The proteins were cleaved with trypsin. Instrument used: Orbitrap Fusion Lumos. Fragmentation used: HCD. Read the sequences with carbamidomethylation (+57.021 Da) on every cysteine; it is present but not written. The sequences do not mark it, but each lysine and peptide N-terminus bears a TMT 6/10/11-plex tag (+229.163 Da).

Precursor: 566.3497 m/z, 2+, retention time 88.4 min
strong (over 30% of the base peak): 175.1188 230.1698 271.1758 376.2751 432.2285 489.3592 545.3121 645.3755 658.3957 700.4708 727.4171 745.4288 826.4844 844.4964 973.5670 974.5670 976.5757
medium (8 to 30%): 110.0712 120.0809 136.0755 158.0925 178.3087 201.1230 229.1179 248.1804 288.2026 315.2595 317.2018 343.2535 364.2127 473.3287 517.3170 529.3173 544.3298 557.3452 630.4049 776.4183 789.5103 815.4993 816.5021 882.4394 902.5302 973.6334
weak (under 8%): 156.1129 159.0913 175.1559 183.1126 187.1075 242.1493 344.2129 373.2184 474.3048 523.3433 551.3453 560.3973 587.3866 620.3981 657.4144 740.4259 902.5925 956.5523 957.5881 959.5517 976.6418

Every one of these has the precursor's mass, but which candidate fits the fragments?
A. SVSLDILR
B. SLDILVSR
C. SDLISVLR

SDLISVLR, candidate C. Matched ions (b and y): 6 for A, 8 for B and 13 for C.

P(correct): 99%
Marked peaks: 175.1188 (y1), 288.2026 (y2), 474.3048 (y4), 587.3866 (y5), 700.4708 (y6), 815.4993 (y7), 317.2018 (b1), 432.2285 (b2), 545.3121 (b3), 658.3957 (b4), 745.4288 (b5), 844.4964 (b6), 957.5881 (b7), 158.0925 (y1-NH3), 271.1758 (y2-NH3), 727.4171 (b5-H2O), 826.4844 (b6-H2O), 517.3170 (a3), 630.4049 (a4), 816.5021 (a6), 557.3452 (precursor-H2O^2+), 183.1126 (int(IS-H2O)), 187.1075 (int(SV)), 201.1230 (int(IS)), 229.1179 (int(DL)), 230.1698 (tag ion)